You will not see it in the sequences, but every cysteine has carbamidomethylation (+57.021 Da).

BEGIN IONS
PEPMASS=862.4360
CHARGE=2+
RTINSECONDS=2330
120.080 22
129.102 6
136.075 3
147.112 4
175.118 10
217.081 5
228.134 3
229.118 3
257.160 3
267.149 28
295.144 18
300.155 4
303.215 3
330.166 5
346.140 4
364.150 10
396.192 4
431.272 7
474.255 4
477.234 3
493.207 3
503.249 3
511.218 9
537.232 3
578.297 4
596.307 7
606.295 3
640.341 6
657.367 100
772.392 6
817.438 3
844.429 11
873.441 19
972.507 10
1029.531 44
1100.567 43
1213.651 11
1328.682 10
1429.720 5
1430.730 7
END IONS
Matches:
1) FFTDLAGVTDPEQKR (confident, 99%)
Elemental formula: C77H118N20O25 | Share of listed intensity explained: 90% | Bonds covered: 12 of 14 | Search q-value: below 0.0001 | Protein: GMP synthase [glutamine-hydrolyzing] (guaA, A0A2D3LLC2) | Organism: Prevotella intermedia | Measured neutral mass: 1722.857 Da
Ion assignments:
mz,ion
657.367,y5
1029.531,y9
1100.567,y10
267.149,a2
120.080,immonium F
873.441,y7
295.144,b2
1213.651,y11
972.507,y8
1328.682,y12
175.118,y1
364.150,int(FTD)
511.218,b4
431.272,y3
1430.730,y13 iso1
772.392,y6
640.341,y5-NH3
1429.720,y13
330.166,int(TDL)
217.081,int(TD)
346.140,int(FTD-H2O)
396.192,b3
300.155,int(DLA)
477.234,int(FTDL)
303.215,y2
493.207,b4-H2O
229.118,int(DL)
606.295,b5-H2O
228.134,int(AGV)
257.160,int(QK)

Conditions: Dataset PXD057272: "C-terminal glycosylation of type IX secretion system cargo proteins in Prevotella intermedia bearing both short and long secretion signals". Species sampled: Prevotella intermedia ATCC 25611 = DSM 20706. Recorded for this sample: strain: ATCC 25611; medium: brain-heart infusion and tryptic soy broth with hemin, vitamin K and cysteine; time: 24 h growth. Peptides were generated by digestion with trypsin. These spectra were measured on Orbitrap Fusion Lumos.